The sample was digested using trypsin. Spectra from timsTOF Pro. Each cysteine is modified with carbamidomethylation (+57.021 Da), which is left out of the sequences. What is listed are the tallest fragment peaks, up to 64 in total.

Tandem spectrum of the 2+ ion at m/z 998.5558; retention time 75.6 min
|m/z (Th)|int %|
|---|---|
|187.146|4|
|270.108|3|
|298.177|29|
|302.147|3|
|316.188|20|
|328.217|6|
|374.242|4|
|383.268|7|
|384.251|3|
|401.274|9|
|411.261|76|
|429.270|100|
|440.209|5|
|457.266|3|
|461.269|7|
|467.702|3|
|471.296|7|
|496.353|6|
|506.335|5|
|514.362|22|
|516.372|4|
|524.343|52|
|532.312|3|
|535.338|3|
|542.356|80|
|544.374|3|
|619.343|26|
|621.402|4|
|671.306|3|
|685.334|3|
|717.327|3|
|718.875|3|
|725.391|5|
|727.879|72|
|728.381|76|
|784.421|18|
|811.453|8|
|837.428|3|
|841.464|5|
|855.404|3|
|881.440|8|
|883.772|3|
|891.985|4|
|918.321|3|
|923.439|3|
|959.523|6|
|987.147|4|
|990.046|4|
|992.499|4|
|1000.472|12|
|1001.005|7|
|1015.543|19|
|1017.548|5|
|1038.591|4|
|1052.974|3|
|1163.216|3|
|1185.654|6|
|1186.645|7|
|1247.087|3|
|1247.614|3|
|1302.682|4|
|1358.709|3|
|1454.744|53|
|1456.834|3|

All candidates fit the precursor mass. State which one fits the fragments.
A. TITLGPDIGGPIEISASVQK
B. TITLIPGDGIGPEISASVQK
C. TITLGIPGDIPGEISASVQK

B: TITLIPGDGIGPEISASVQK.

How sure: 99%
Ions assigned:
* 187.146 = a2
* 270.108 = int PGD
* 298.177 = b3-H2O
* 316.188 = b3
* 374.242 = y3
* 401.274 = a4
* 411.261 = b4-H2O
* 429.270 = b4
* 461.269 = y4
* 514.362 = a5
* 524.343 = b5-H2O
* 532.312 = y5
* 542.356 = b5
* 619.343 = y6
* 621.402 = b6-H2O
* 718.875 = y15-H2O++
* 727.879 = y15++
* 728.381 = y15++ iso1
* 784.421 = y16++
* 811.453 = b8
* 990.046 = precursor-NH3++
* 1015.543 = y10
* 1038.591 = b11
* 1185.654 = y12
* 1454.744 = y15